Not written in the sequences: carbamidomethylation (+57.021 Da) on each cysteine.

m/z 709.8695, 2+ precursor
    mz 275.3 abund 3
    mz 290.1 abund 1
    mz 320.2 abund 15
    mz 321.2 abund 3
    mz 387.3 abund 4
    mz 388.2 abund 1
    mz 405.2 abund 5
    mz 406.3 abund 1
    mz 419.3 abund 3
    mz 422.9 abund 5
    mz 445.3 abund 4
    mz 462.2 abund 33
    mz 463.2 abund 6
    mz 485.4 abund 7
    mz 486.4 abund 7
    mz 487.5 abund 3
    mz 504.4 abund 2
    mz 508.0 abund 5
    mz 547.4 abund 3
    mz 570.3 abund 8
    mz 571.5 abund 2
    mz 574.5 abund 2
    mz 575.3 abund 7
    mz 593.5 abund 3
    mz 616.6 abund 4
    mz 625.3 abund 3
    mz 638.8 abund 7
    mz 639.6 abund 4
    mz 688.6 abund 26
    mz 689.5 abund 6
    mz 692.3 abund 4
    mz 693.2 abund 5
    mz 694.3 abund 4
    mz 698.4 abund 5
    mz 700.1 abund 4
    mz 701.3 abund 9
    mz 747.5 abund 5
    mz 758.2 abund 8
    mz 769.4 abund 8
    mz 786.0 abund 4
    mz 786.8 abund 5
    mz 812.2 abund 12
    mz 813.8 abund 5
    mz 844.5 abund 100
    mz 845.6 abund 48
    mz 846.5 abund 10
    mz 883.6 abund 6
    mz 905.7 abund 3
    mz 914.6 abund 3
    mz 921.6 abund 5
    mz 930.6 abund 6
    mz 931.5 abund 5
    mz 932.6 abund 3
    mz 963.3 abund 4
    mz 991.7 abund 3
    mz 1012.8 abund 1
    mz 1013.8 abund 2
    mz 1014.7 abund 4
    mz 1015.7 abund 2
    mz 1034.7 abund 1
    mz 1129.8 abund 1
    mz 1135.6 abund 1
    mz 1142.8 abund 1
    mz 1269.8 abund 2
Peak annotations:
  275.3 y2 +KK
  747.5 y6
  844.5 y7 +P
  422.9 y7^2
  1014.7 y9 +GI
  508.0 y9^2
  405.2 b3 +(carb)-VFD
  462.2 b4 +G
  575.3 b5 +I
  769.4 b7 +PP
  387.3 b3-H2O
  547.4 a5
  701.3 p-H2O^2
  406.3 b3 isotope
  463.2 b4 isotope
  845.6 y7 isotope
  1015.7 y9 isotope
Best match: (carb)-VFDGIPPPYDKK (strong)
Mods: carbamylation on the N-terminus; Chemical formula: C67H99N15O19; Matched intensity: 52%; Stretches of unproven order: V1-D3, P8-D10

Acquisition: Species listed for the study: Homo sapiens and Mus musculus. Experimental condition: method: CID, ion trap MS/MS peak list (MaxQuant). Protein digestion was performed with trypsin. Fragment masses are of low resolution, good to about 0.5 m/z.